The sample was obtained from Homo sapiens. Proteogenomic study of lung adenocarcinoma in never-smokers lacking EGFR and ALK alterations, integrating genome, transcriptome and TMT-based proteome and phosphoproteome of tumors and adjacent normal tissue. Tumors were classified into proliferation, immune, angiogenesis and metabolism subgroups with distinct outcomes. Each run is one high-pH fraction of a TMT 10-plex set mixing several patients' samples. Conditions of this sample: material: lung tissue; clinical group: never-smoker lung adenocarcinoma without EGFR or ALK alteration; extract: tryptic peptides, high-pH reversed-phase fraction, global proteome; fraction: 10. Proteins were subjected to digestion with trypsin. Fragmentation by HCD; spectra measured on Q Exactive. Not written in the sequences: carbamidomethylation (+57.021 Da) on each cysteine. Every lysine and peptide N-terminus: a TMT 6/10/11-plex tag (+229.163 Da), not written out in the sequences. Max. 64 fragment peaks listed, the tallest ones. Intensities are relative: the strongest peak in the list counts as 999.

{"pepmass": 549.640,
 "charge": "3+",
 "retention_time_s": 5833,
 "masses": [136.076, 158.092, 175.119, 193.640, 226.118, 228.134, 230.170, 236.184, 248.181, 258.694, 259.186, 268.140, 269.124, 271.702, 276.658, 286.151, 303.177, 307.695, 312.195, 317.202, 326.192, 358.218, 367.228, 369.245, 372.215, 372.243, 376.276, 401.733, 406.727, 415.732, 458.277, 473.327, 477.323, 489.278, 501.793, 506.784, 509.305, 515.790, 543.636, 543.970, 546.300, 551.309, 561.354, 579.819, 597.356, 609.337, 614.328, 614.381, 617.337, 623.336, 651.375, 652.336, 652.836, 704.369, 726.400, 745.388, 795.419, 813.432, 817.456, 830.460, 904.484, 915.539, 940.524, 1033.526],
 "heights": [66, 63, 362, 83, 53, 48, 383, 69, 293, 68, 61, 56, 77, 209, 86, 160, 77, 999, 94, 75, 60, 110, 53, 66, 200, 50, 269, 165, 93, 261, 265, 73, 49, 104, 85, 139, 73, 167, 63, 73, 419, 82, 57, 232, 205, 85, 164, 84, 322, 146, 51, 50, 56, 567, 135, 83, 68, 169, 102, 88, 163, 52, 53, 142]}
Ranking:
1. RLDESLSAGSVQR (99%)
Modified residues: only the fixed ones
Theoretical neutral mass: 1645.8950 Da
Share of listed intensity explained: 67%
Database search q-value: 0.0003
Protein's organism: Homo sapiens
Matched peaks: 175.119 is y1; 303.177 is y2; 489.278 is y4; 546.300 is y5; 617.337 is y6; 704.369 is y7; 817.456 is y8; 904.484 is y9; 1033.526 is y10; 193.640 is b1^2+; 614.381 is b3; 307.695 is b3^2+; 372.215 is b4^2+; 830.460 is b5; 415.732 is b5^2+; 515.790 is b7^2+; 551.309 is b8^2+; 579.819 is b9^2+; 623.336 is b10^2+; 158.092 is y1-17; 286.151 is y2-17; 597.356 is b3-17; 726.400 is b4-17; 813.432 is b5-17; 406.727 is b5-18^2+; 506.784 is b7-18^2+; 614.328 is b10-18^2+; 543.636 is precursor-18^3+; 228.134 is internal VQ; 230.170 is whole tag; 543.970 is precursor-18^3+ isotope